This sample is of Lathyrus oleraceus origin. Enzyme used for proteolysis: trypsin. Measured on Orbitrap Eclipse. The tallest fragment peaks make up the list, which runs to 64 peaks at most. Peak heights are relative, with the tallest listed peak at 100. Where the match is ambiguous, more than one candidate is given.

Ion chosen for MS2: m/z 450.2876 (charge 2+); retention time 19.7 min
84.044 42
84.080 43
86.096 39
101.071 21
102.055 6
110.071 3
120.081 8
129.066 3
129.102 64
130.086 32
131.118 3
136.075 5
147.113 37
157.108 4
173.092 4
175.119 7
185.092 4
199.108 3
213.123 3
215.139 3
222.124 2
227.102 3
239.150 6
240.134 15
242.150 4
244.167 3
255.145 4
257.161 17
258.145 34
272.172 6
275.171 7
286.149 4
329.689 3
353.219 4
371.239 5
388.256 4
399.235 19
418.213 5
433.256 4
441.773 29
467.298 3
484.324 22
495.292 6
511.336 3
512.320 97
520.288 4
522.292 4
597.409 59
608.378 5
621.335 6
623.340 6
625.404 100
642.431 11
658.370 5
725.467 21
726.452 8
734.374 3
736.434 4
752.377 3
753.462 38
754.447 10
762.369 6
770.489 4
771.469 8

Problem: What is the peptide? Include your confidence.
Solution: RELLLQK
Confidence: 98%
Other candidates: none

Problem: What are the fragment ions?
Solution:
625.404: b5
512.320: b4
129.102: y1-H2O
597.409: a5
84.080: imm K-NH3
84.044: imm E-H2O
86.096: imm L/I
753.462: b6
147.113: y1
258.145: y2-NH3
130.086: y1-NH3
441.773: prec-NH3++
484.324: a4
101.071: imm Q
725.467: a6
399.235: b3
257.161: y2-H2O
275.171: y2
102.055: imm E
495.292: b4-NH3
371.239: a3
608.378: b5-NH3
388.256: y3
286.149: b2
242.150: internal LQ
736.434: b6-NH3

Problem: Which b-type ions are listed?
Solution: b2, b3, b4, b5 and b6.

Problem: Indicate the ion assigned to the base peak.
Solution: The peak at m/z 625.404 comes from b5, that is, the first 5 residues (RELLL), charge 1+.

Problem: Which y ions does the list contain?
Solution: y1, y2 and y3.